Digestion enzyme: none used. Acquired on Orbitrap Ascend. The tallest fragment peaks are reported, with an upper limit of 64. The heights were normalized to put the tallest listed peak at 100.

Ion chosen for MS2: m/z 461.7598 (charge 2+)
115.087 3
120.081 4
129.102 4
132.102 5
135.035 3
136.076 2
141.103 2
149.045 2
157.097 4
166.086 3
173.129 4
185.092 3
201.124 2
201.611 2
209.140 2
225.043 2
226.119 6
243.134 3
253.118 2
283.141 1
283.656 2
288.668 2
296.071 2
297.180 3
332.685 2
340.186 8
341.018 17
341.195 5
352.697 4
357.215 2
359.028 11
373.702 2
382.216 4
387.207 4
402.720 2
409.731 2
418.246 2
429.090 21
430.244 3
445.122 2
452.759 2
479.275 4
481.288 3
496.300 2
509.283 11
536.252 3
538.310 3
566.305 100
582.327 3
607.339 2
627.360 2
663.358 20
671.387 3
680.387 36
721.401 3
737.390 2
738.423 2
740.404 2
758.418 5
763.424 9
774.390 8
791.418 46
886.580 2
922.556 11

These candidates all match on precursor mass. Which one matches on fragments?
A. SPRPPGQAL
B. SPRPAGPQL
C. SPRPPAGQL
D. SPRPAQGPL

SPRPAGPQL, option B. Count of matched b and y ions: 7 for A, 12 for B, 8 for C and 8 for D.

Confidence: very strong, 99%
Peaks accounted for: 132.102 (y1), 157.097 (a2), 185.092 (b2), 226.119 (internal PQ), 243.134 (y2-17), 283.141 (internal GPQ), 283.656 (b6^2+), 340.186 (y3-17), 341.195 (b3), 357.215 (y3), 387.207 (b8-18^2+), 409.731 (y8-17^2+), 418.246 (y8^2+), 452.759 (precursor-18^2+), 479.275 (internal PRPAG), 481.288 (a5), 509.283 (b5), 538.310 (a6), 566.305 (b6), 582.327 (y6), 663.358 (b7), 721.401 (y7-17), 738.423 (y7), 763.424 (a8), 774.390 (b8-17), 791.418 (b8)